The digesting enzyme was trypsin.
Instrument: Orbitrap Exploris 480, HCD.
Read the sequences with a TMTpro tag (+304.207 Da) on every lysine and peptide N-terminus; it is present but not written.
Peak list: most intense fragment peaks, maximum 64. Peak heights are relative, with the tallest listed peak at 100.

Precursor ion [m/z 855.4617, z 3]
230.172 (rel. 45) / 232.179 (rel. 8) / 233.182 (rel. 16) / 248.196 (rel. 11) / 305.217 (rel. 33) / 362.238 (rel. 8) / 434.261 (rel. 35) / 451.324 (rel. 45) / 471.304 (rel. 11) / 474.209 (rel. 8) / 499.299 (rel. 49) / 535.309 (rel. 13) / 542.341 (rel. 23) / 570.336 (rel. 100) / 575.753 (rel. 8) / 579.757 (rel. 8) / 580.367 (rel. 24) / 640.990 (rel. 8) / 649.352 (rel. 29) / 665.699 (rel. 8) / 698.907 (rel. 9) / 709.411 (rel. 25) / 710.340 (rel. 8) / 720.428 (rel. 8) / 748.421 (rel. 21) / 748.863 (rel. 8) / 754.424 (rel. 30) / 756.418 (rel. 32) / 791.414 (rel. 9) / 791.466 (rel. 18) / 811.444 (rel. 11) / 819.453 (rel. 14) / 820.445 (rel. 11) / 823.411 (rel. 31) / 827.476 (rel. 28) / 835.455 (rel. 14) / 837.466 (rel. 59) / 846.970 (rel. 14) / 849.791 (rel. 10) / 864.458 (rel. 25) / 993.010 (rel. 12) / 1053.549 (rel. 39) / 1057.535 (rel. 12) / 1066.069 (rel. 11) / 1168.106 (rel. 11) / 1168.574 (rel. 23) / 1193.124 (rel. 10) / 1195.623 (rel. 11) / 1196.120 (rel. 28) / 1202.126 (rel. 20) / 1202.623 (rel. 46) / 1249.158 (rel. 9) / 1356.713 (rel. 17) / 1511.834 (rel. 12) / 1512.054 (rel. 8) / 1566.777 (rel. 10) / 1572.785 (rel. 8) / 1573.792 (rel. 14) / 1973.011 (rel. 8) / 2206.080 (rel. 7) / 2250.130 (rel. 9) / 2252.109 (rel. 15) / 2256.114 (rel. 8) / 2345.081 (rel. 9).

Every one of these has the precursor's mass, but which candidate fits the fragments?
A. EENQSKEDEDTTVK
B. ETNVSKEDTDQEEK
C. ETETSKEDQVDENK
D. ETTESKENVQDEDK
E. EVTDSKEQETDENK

Option B, ETNVSKEDTDQEEK. How many b and y ions match? 4 for A, 18 for B, 5 for C, 5 for D and 4 for E.

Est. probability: 99%
Annotated peaks:
y1 +K 451.32
y2 +E 580.37
y3 +E 709.41
y4 +Q 837.47
y6 +TD 1053.55
y7 +D 1168.57
y13++ 1066.07
b1 +E 434.26
b2 +T 535.31
b3 +N 649.35
b4 +V 748.42
b5 +S 835.46
b7++ +KE 698.91
b8 +D 1511.83
b8++ 756.42
b10++ +TD 864.46
b12++ +QE 993.01
b13++ +E 1057.54
y4-H2O 819.45
y4-NH3 820.45
a4 720.43
precursor-NH3+++ 849.79
intact tag 305.22